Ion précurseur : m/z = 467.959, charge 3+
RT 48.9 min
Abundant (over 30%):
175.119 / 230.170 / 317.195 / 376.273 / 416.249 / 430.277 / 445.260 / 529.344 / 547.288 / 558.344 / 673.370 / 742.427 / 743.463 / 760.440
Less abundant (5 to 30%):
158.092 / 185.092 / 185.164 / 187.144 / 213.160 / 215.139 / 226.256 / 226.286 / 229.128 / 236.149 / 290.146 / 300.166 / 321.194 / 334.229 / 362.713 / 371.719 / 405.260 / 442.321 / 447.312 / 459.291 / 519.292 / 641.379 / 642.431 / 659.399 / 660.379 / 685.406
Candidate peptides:
* [+229.1629]-SQLTTIVLAAR (prob. 99%)
Mods: a TMT 6/10/11-plex tag on the N-terminus; Formula: C59[13C]4H113N16[15N]O18; Calculated monoisotopic mass: 1400.8554 Da; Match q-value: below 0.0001; Neutral mass: 1400.855 Da
Peak annotations:
175.12 y_1
317.20 y_3
430.28 y_4
529.34 y_5
642.43 y_6
445.26 b_2
558.34 b_3
659.40 b_4
760.44 b_5
158.09 y_1-NH3
229.13 y_2-NH3
300.17 y_3-NH3
641.38 b_4-H2O
742.43 b_5-H2O
185.16 internal IV-CO
187.14 internal LT-CO
213.16 internal IV
215.14 internal LT
230.17 intact tag

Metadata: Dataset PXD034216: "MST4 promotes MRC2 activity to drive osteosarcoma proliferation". The sample under study is from Homo sapiens. Experimental condition: strain: SaOS-2; material: osteosarcoma cells; tmt mix: MST4 overexpression and empty vector control, three replicates each. Proteins were proteolysed with trypsin. MS instrument: Orbitrap Fusion | fragmentation: HCD.